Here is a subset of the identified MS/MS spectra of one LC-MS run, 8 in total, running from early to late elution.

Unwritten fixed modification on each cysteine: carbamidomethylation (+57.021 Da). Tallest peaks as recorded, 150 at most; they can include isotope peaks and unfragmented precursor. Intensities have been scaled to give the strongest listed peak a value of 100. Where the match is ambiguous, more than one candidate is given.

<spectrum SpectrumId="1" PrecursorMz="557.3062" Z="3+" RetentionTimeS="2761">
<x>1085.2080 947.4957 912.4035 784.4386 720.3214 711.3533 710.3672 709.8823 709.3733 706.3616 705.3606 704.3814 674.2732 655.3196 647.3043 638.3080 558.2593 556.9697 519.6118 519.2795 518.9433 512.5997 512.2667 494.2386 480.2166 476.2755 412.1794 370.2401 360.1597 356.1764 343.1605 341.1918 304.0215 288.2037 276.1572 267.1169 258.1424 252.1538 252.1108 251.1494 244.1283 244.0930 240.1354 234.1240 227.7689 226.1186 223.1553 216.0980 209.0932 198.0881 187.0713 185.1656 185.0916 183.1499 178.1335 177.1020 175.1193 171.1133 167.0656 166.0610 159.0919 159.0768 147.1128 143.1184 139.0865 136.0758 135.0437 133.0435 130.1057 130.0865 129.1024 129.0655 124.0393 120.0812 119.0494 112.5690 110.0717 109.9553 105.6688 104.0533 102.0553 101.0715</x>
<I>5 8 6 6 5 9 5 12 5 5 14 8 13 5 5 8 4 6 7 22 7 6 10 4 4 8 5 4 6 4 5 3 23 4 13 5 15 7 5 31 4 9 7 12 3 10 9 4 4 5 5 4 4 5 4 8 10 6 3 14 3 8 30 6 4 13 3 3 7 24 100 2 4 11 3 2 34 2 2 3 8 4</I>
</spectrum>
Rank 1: LHNEVKDKLDSIEK at M+2
Confidence: 99%
Ions assigned: 147.1128 y1 | 276.1572 y2 | 476.2755 y4 | 704.3814 y6 | 947.4957 y8 | 709.3733 y12(2+) | 518.9433 y13(3+) | 251.1494 b2 | 494.2386 b4 | 129.1024 y1-H2O | 130.0865 y1-NH3 | 258.1424 y2-H2O | 223.1553 a2 | 343.1605 int. NEV | 480.2166 int. HNEV | 102.0553 Imm-E | 110.0717 Imm-H | 130.1057 y1-H2O+i | 252.1538 b2+i | 519.2795 y13(3+)+i | 519.6118 y13(3+)+2i

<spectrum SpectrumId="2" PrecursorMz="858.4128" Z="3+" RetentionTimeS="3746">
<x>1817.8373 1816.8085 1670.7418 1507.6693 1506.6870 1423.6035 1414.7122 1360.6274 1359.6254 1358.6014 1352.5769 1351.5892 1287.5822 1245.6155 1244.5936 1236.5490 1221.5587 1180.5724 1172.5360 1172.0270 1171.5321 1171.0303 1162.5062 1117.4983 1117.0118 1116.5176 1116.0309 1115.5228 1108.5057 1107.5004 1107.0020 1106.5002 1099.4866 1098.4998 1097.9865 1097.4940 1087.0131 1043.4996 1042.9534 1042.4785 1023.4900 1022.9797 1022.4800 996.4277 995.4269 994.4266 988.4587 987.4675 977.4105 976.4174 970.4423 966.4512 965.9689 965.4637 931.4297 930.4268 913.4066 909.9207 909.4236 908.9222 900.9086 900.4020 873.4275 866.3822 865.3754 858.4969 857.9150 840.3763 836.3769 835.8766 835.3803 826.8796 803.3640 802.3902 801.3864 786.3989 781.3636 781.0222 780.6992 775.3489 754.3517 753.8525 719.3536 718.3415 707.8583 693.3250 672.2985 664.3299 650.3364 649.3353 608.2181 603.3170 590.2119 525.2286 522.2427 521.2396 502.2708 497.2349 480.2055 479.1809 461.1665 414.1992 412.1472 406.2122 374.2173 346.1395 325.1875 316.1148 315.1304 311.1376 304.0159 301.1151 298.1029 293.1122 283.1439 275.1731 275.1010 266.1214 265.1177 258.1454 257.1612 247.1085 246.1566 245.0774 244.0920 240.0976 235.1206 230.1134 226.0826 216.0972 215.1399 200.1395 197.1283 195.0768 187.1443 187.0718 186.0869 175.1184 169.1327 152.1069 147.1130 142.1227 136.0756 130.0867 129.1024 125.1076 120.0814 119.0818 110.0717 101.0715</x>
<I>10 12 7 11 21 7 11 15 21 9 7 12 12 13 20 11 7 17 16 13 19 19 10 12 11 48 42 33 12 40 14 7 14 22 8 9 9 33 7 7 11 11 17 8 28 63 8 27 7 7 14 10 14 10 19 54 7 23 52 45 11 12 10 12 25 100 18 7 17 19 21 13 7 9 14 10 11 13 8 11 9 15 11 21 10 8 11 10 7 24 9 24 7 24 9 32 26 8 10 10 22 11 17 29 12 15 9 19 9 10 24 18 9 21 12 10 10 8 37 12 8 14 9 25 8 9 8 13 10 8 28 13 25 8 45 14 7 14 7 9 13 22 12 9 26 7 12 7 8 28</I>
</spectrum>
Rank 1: LTQGENIFYFDKENSHKDMQK at M+1
Confidence: 99%
Ions assigned: 147.1130 y1 | 275.1731 y2 | 406.2122 y3 | 521.2396 y4 | 649.3353 y5 | 786.3989 y6 | 873.4275 y7 | 987.4675 y8 | 1116.5176 y9 | 1244.5936 y10 | 1359.6254 y11 | 1506.6870 y12 | 753.8525 y12(2+) | 835.3803 y13(2+) | 1816.8085 y14 | 908.9222 y14(2+) | 965.4637 y15(2+) | 1022.4800 y16(2+) | 1087.0131 y17(2+) | 1115.5228 y18(2+) | 215.1399 b2 | 129.1024 y1-H2O | 130.0867 y1-NH3 | 257.1612 y2-H2O | 258.1454 y2-NH3 | 970.4423 y8-NH3 | 1098.4998 y9-H2O | 1099.4866 y9-NH3 | 826.8796 y13-NH3(2+) | 900.4020 y14-NH3(2+) | 1106.5002 y18-H2O(2+) | 1107.0020 y18-NH3(2+) | 1171.0303 y19-NH3(2+) | 1221.5587 y20-NH3(2+) | 197.1283 b2-H2O | 325.1875 b3-H2O | 187.1443 a2 | 301.1151 int. GEN | 315.1304 int. QGE | 414.1992 int. GENI | 101.0715 Imm-Q | 110.0717 Imm-H | 120.0814 Imm-F | 136.0756 Imm-Y | 522.2427 y4+i | 650.3364 y5+i | 754.3517 y12(2+)+i | 835.8766 y13(2+)+i | 836.3769 y13(2+)+2i | 900.9086 y14-NH3(2+)+i | 909.4236 y14(2+)+i | 909.9207 y14(2+)+2i | 965.9689 y15(2+)+i | 1022.9797 y16(2+)+i | 1023.4900 y16(2+)+2i | 1107.5004 y18-NH3(2+)+i | 1116.0309 y18(2+)+i | 1171.5321 y19-NH3(2+)+i | 1172.0270 y19-NH3(2+)+2i | 1172.5360 y19-NH3(2+)+3i | 1360.6274 y11+i

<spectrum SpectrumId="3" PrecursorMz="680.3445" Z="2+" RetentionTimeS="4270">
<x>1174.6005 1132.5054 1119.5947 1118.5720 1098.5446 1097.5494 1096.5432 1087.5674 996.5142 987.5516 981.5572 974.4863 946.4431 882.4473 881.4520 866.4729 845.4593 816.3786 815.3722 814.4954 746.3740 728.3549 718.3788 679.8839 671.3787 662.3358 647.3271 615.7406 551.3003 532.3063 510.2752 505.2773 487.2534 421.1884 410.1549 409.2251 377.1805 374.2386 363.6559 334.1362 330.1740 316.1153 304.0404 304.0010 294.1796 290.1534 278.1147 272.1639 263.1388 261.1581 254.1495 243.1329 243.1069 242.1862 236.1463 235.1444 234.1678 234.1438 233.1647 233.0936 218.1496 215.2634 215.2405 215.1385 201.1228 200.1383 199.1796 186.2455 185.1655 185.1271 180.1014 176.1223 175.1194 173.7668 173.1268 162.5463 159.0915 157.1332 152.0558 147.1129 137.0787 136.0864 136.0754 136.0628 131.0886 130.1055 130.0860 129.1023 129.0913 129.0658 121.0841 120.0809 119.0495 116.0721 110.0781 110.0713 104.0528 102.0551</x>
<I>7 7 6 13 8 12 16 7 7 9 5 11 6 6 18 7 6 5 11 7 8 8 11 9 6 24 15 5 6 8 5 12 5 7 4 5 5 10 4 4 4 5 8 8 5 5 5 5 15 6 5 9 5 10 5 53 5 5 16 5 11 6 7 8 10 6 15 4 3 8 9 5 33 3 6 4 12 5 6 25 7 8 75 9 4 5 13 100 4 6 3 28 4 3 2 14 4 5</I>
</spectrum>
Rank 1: YVTNYNVMGVAK at M+1
Confidence: 99%
Ions assigned: 147.1129 y1 | 218.1496 y2 | 374.2386 y4 | 505.2773 y5 | 881.4520 y8 | 1096.5432 y10 | 263.1388 b2 | 129.1023 y1-H2O | 130.0860 y1-NH3 | 200.1383 y2-H2O | 201.1228 y2-NH3 | 235.1444 a2 | 377.1805 int. YNV | 104.0528 Imm-M | 136.0754 Imm-Y | 130.1055 y1-H2O+i | 131.0886 y1-NH3+i | 137.0787 Imm-Y+i | 236.1463 a2+i | 882.4473 y8+i | 1097.5494 y10+i | 1098.5446 y10+2i

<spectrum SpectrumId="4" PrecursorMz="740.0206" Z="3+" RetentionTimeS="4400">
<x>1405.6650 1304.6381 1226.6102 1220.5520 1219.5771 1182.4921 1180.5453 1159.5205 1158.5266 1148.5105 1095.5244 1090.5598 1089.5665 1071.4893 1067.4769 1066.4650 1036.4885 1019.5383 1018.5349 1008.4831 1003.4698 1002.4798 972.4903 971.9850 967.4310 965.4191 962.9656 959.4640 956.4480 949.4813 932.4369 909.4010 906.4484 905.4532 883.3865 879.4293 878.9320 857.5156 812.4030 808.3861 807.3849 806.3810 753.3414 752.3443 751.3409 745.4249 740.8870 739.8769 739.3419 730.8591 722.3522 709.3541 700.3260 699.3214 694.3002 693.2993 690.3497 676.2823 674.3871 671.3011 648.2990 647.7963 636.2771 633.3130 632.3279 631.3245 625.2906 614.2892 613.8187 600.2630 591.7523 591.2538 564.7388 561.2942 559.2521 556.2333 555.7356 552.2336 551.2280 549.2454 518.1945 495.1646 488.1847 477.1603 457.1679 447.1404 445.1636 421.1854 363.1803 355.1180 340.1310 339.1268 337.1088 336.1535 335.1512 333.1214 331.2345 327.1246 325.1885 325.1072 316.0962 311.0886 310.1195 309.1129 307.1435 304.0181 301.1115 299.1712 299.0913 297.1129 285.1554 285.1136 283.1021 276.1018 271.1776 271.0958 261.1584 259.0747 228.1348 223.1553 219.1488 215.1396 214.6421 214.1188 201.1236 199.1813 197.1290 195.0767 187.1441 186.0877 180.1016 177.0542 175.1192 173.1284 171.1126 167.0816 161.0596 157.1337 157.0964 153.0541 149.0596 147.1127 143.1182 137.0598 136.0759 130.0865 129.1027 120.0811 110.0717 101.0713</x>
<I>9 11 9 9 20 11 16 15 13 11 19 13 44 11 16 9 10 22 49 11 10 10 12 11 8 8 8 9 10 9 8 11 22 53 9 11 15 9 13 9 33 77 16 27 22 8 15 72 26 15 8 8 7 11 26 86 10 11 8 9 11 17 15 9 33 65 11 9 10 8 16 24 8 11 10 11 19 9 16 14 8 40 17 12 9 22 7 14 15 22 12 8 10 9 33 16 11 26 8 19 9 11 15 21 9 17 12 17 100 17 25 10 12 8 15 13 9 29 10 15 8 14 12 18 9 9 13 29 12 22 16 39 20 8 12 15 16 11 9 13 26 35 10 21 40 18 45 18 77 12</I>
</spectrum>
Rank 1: QM(ox)GQNLDSTHALVIGSGEMGR at M+1
Confidence: 98%
Ions assigned: 175.1192 y1 | 363.1803 y3 | 549.2454 y5 | 636.2771 y6 | 693.2993 y7 | 806.3810 y8 | 905.4532 y9 | 1018.5349 y10 | 1089.5665 y11 | 613.8187 y12(2+) | 878.9320 y17(2+) | 276.1018 b2 | 333.1214 b3 | 564.7388 b10(2+) | 600.2630 b11(2+) | 962.9656 y19-NH3(2+) | 1036.4885 y20-NH3(2+) | 259.0747 b2-NH3 | 316.0962 b3-NH3 | 739.3419 b7-CH4SO | 555.7356 b10-H2O(2+) | 1182.4921 b11-NH3 | 591.2538 b11-H2O(2+) | 647.7963 b12-H2O(2+) | 101.0713 a1 | 110.0717 Imm-H | 556.2333 b10-H2O(2+)+i | 591.7523 b11-H2O(2+)+i | 648.2990 b12-H2O(2+)+i | 694.3002 y7+i | 807.3849 y8+i | 808.3861 y8+2i | 879.4293 y17(2+)+i | 906.4484 y9+i | 1019.5383 y10+i

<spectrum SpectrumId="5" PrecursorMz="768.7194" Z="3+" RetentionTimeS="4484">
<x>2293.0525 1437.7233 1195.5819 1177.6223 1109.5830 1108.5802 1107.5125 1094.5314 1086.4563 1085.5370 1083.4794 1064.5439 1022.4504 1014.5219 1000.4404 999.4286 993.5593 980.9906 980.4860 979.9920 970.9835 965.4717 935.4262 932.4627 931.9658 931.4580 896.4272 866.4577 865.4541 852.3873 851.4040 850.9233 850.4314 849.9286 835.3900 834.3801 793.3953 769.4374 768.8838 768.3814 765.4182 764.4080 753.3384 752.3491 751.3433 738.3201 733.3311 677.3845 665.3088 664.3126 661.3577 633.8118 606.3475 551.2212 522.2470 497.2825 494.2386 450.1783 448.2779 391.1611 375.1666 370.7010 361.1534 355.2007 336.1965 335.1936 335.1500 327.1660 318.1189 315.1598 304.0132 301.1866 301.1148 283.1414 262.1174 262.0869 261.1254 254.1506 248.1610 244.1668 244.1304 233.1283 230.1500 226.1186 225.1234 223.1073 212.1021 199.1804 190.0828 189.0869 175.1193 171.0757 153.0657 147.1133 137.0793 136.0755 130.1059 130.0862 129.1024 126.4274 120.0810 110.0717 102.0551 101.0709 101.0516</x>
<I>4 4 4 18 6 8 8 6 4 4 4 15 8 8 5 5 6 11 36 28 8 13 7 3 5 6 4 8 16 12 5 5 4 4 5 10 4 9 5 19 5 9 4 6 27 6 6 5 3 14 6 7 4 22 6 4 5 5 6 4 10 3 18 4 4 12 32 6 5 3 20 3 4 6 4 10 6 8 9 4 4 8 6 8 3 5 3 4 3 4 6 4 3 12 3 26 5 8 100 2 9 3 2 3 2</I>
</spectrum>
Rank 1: N(deam)TKPYNFSEIDKTSASAISTK at M+1
Confidence: 90%
Ions assigned: 147.1133 y1 | 248.1610 y2 | 335.1936 y3 | 448.2779 y4 | 606.3475 y6 | 677.3845 y7 | 764.4080 y8 | 993.5593 y10 | 497.2825 y10(2+) | 1108.5802 y11 | 849.9286 y16(2+) | 931.4580 y17(2+) | 979.9920 y18(2+) | 129.1024 y1-H2O | 130.0862 y1-NH3 | 230.1500 y2-H2O | 970.9835 y18-H2O(2+) | 327.1660 b3-H2O | 935.4262 b8-H2O | 189.0869 a2 | 768.3814 parent(3+) | 375.1666 int. PYN | 102.0551 Imm-E | 120.0810 Imm-F | 136.0755 Imm-Y | 130.1059 y1-H2O+i | 137.0793 Imm-Y+i | 336.1965 y3+i | 765.4182 y8+i | 850.4314 y16(2+)+i | 931.9658 y17(2+)+i | 932.4627 y17(2+)+2i | 980.4860 y18(2+)+i | 980.9906 y18(2+)+2i | 1109.5830 y11+i

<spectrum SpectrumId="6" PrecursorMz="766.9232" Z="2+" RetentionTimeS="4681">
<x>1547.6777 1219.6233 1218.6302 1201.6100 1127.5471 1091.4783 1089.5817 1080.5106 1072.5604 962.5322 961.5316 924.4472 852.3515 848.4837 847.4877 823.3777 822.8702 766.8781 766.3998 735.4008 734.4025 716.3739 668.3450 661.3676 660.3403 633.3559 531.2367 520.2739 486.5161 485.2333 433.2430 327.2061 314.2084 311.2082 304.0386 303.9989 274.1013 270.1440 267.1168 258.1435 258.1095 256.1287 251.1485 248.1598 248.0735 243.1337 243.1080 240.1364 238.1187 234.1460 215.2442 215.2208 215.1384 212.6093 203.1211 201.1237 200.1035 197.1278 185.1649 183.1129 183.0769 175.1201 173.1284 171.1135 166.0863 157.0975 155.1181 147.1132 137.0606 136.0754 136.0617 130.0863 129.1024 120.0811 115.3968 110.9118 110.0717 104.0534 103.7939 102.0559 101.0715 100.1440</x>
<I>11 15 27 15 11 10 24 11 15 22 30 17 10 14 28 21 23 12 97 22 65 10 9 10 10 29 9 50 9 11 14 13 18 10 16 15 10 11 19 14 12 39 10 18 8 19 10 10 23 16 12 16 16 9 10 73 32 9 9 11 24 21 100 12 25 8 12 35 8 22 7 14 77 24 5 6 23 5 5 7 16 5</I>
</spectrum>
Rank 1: SIIEQNITLSNATK at M+1
Confidence: 99%
Ions assigned: 147.1132 y1 | 248.1598 y2 | 433.2430 y4 | 520.2739 y5 | 633.3559 y6 | 734.4025 y7 | 847.4877 y8 | 961.5316 y9 | 1089.5817 y10 | 1218.6302 y11 | 201.1237 b2 | 314.2084 b3 | 129.1024 y1-H2O | 130.0863 y1-NH3 | 1072.5604 y10-NH3 | 1201.6100 y11-NH3 | 183.1129 b2-H2O | 173.1284 a2 | 197.1278 int. IT-H2O | 215.1384 int. IT | 243.1080 int. QN | 243.1337 int. IE | 258.1095 int. EQ | 485.2333 int. IEQN | 101.0715 Imm-Q | 102.0559 Imm-E | 735.4008 y7+i | 848.4837 y8+i | 962.5322 y9+i | 1219.6233 y11+i

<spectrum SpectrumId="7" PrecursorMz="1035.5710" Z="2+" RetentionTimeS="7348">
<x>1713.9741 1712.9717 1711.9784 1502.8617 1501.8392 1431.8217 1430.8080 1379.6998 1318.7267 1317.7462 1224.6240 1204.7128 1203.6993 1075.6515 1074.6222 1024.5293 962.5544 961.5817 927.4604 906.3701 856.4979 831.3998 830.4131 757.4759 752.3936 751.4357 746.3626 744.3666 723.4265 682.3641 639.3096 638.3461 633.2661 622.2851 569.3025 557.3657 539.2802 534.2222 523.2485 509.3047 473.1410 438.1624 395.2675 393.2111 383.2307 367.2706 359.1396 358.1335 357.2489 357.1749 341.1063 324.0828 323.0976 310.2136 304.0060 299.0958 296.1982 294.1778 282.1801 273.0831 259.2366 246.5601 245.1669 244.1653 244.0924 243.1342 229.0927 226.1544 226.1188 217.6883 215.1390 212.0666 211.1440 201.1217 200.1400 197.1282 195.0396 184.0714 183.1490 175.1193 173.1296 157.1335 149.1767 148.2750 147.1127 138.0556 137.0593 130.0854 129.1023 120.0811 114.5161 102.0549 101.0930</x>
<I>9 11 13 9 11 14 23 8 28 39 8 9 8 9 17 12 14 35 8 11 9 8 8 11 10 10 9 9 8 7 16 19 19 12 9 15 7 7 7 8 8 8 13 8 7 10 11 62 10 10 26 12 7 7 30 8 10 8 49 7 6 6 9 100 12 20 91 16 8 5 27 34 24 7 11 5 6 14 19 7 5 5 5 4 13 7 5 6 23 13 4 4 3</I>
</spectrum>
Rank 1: NNEPLAINEIGFSISLIPK at M+1
Confidence: 99%
Ions assigned: 147.1127 y1 | 244.1653 y2 | 357.2489 y3 | 557.3657 y5 | 757.4759 y7 | 961.5817 y9 | 1203.6993 y11 | 1317.7462 y12 | 1430.8080 y13 | 751.4357 y14(2+) | 1711.9784 y16 | 856.4979 y16(2+) | 229.0927 b2 | 358.1335 b3 | 639.3096 b6 | 752.3936 b7 | 129.1023 y1-H2O | 130.0854 y1-NH3 | 226.1544 y2-H2O | 212.0666 b2-NH3 | 341.1063 b3-NH3 | 438.1624 b4-NH3 | 622.2851 b6-NH3 | 173.1296 int. SI-CO | 183.1490 int. PL-CO | 201.1217 int. SI | 211.1440 int. PL | 215.1390 int. EI-CO | 243.1342 int. EI | 244.0924 int. NE | 282.1801 int. PLA | 357.1749 int. INE | 395.2675 int. PLAI | 509.3047 int. PLAIN | 638.3461 int. PLAINE | 102.0549 Imm-E | 120.0811 Imm-F | 245.1669 y2+i | 359.1396 b3+i | 1204.7128 y11+i | 1431.8217 y13+i | 1712.9717 y16+i | 1713.9741 y16+2i

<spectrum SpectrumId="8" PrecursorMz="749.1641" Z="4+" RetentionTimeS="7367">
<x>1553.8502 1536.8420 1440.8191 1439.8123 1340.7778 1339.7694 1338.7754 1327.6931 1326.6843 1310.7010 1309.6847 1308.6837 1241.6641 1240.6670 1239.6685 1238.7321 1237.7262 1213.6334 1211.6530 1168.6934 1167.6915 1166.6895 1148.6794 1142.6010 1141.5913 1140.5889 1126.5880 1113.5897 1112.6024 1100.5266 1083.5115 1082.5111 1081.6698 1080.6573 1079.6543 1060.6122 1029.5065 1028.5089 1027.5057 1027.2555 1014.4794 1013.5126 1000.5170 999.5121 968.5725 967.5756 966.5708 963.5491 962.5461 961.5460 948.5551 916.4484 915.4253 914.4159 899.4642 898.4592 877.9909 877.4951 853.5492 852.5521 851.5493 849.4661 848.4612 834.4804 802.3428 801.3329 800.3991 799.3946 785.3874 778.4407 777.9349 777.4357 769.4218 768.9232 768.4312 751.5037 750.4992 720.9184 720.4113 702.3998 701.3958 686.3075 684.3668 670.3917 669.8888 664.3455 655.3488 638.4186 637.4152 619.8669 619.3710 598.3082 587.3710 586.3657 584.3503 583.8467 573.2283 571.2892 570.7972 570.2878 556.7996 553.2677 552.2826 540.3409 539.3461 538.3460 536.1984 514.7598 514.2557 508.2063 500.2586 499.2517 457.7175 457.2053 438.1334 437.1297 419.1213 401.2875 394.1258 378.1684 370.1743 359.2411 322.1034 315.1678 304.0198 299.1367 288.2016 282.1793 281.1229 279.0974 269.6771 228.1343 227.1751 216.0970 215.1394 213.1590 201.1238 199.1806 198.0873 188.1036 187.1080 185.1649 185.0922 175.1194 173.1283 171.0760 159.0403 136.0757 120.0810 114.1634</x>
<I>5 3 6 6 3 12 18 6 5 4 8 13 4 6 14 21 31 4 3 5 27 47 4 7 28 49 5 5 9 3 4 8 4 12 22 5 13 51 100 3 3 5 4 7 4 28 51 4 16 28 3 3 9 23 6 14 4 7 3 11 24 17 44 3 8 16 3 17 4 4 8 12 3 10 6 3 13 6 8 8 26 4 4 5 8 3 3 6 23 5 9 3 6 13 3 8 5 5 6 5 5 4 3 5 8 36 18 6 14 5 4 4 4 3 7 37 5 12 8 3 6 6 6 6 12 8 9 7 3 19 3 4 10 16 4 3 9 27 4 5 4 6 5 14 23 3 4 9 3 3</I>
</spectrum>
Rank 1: IIGERDDVELVSINTTASIDTLVHLLR at M+1
Confidence: 99%
Ions assigned: 175.1194 y1 | 288.2016 y2 | 401.2875 y3 | 538.3460 y4 | 269.6771 y4(2+) | 637.4152 y5 | 851.5493 y7 | 966.5708 y8 | 1079.6543 y9 | 1166.6895 y10 | 583.8467 y10(2+) | 1237.7262 y11 | 619.3710 y11(2+) | 1338.7754 y12 | 669.8888 y12(2+) | 1439.8123 y13 | 720.4113 y13(2+) | 1553.8502 y14 | 777.4357 y14(2+) | 877.4951 y16(2+) | 227.1751 b2 | 684.3668 b6 | 799.3946 b7 | 898.4592 b8 | 1027.5057 b9 | 514.2557 b9(2+) | 1140.5889 b10 | 570.7972 b10(2+) | 1239.6685 b11 | 1326.6843 b12 | 948.5551 y8-H2O | 1148.6794 y10-H2O | 1536.8420 y14-NH3 | 768.4312 y14-H2O(2+) | 768.9232 y14-NH3(2+) | 1308.6837 b12-H2O | 199.1806 a2 | 999.5121 a9 | 173.1283 int. SI-CO | 185.1649 int. LV-CO | 187.1080 int. VS | 188.1036 int. NT-CO | 198.0873 int. NT-H2O | 201.1238 int. SI | 213.1590 int. LV | 215.1394 int. TL | 216.0970 int. NT | 228.1343 int. IN | 315.1678 int. SIN | 514.7598 b9(2+)+i | 539.3461 y4+i | 584.3503 y10(2+)+i | 619.8669 y11(2+)+i | 638.4186 y5+i | 670.3917 y12(2+)+i | 720.9184 y13(2+)+i | 769.4218 y14-NH3(2+)+i | 777.9349 y14(2+)+i | 778.4407 y14(2+)+2i | 800.3991 b7+i | 852.5521 y7+i | 853.5492 y7+2i | 877.9909 y16(2+)+i | 899.4642 b8+i | 967.5756 y8+i | 968.5725 y8+2i | 1000.5170 a9+i | 1028.5089 b9+i | 1029.5065 b9+2i | 1080.6573 y9+i | 1081.6698 y9+2i | 1141.5913 b10+i | 1142.6010 b10+2i | 1167.6915 y10+i | 1168.6934 y10+2i | 1238.7321 y11+i | 1240.6670 b11+i | 1241.6641 b11+2i | 1309.6847 b12-H2O+i | 1327.6931 b12+i | 1339.7694 y12+i | 1340.7778 y12+2i | 1440.8191 y13+i

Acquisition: Sample source (organism): Helicobacter cinaedi CCUG 18818 = ATCC BAA-847. Bacterial cells lysed in SDS/urea, reduced with DTT, alkylated with iodoacetamide, trypsin digested, StageTip desalted; nanoLC on 50 cm C18 column, Q Exactive HF-X DDA top-15 HCD; Mascot and X! Tandem search. Sample conditions: strain: ATCC BAA-847. Enzyme: trypsin.